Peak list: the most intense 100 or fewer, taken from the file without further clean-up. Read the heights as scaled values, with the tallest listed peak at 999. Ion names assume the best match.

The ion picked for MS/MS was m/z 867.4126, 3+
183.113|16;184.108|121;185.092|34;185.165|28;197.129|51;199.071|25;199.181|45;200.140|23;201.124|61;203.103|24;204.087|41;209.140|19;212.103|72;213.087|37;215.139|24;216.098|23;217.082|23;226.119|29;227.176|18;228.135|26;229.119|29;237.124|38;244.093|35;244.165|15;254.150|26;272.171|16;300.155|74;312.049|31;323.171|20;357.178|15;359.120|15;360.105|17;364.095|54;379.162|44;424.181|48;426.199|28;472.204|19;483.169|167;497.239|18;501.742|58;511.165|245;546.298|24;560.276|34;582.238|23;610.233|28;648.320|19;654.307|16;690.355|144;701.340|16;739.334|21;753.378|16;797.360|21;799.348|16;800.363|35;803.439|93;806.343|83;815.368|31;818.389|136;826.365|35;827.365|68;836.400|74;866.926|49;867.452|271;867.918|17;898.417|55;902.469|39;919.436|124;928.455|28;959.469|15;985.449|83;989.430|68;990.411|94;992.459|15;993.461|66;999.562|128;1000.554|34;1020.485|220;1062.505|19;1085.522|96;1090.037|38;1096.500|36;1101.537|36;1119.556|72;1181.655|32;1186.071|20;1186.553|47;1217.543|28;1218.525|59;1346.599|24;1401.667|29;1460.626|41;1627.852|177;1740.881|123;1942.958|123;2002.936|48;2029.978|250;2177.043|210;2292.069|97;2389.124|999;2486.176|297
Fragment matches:
- a(2), 184.108
- int(PD-CO), 185.092
- int(PV), 197.129
- b(2), 212.103
- int(PD), 213.087
- int(SGA), 216.098
- b(4), 424.181
- y(6), 546.298
- y(8), 690.355
- y(9), 803.439
- y(18)^2, 928.455
- y(11), 999.562
- y(23)-H2O^2, 1186.071
- y(23)-NH3^2, 1186.553
- y(17), 1740.881
- y(19), 1942.958
- y(20), 2029.978
- y(21), 2177.043
- y(22), 2292.069
- y(23), 2389.124
- y(24), 2486.176
Best hit: [Carbamidomethyl]-GPPDFSSDEEREPTPVLGSGASVGR
Posterior probability: 0.80
Lower-ranked matches: none in contention

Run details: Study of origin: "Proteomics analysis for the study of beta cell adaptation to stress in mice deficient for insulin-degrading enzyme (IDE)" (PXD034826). Derived from Mus musculus. Sample conditions: strain: NOD; material: pancreatic islets. The digestion used trypsin. Instrument | timsTOF. Charge deconvolution was applied to those fragments whose charge was readable.